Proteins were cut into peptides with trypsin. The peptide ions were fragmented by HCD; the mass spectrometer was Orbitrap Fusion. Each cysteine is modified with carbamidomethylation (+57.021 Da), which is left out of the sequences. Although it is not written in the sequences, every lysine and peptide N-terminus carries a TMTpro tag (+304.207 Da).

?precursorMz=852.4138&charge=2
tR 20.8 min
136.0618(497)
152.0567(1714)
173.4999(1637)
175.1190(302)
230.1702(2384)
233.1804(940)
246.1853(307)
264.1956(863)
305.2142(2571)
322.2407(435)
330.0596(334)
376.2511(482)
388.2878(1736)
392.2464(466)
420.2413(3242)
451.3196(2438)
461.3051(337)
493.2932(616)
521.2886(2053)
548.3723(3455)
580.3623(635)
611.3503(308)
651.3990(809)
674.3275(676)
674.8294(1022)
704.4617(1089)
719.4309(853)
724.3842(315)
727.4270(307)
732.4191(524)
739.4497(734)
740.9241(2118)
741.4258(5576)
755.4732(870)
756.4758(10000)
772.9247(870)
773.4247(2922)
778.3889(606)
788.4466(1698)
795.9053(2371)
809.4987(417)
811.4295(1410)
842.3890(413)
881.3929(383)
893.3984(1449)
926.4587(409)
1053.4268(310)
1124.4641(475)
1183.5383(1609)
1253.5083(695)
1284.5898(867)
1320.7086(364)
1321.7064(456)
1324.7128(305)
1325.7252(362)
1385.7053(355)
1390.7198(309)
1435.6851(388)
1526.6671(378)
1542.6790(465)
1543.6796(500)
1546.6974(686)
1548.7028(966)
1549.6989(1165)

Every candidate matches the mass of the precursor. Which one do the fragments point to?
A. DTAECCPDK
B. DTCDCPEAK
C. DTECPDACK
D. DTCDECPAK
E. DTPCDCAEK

Selected: E, DTPCDCAEK.

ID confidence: 0.99
Fragment matches:
m/z 420.24: b1
m/z 305.21: intact tag
m/z 451.32: y1
m/z 521.29: b2
m/z 1183.54: y7
m/z 893.40: b5
m/z 811.43: y4
m/z 1284.59: y8
m/z 651.40: y3
m/z 1253.51: b8
m/z 580.36: y2
m/z 493.29: a2
m/z 1124.46: b7
m/z 392.25: a1
m/z 926.46: y5
m/z 1053.43: b6